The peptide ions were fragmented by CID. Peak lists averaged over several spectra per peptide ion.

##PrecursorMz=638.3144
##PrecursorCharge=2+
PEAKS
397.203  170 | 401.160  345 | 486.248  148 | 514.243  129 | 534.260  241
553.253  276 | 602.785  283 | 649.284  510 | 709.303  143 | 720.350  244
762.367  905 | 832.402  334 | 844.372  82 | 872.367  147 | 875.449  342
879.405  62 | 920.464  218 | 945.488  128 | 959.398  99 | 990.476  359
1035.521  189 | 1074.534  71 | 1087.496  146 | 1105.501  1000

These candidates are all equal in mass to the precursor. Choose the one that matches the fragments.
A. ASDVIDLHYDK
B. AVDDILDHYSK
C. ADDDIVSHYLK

Answer: B
Matching the b and y ions to the spectrum gives 2 for A, 12 for B and 1 for C.

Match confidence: 99%
Assigned peaks:
y9	1105.501
y6	762.367
y5	649.284
y8	990.476
b4	401.160
y7	875.449
y10++	602.785
y9++	553.253
y4	534.260
y3	397.203
a5	486.248
y9-H2O	1087.496
b5	514.243
b8	879.405